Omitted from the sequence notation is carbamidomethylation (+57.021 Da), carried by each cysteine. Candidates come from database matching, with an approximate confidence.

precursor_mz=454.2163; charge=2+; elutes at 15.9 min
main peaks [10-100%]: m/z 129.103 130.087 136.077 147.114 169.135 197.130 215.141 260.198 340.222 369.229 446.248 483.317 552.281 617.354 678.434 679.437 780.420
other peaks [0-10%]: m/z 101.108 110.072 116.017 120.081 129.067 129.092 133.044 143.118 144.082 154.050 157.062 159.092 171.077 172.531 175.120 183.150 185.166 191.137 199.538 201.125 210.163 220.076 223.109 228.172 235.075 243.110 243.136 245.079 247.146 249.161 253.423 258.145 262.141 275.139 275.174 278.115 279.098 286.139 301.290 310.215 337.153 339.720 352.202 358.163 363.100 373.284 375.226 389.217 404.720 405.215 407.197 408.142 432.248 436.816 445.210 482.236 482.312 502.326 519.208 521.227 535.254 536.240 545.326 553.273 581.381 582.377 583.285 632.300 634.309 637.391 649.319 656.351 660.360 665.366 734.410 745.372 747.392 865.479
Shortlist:
1. CSDLGLDK - good, 95%
Mods: only the fixed ones
Formula: C36H62N10O15S
Precursor mass error: +7.0 ppm
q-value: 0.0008
Source protein: Decorin (DCN, P07585)
Location: 67-74
Protein's organism: Homo sapiens
Measured neutral mass: 906.418 Da
Peak annotations: 101.108 [Imm-K] | 129.103 [y1-H2O] | 130.087 [y1-NH3] | 133.044 [a1] | 147.114 [y1] | 220.076 [a2] | 262.141 [y2] | 363.100 [b3] | 375.226 [y3] | 432.248 [y4] | 445.210 [precursor-H2O++] | 660.360 [y6] | 747.392 [y7]

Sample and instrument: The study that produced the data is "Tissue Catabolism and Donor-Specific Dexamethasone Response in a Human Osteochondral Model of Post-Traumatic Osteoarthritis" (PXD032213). Sample origin: Homo sapiens. Enzyme: trypsin. Instrument = Q Exactive HF-X; fragmentation = HCD.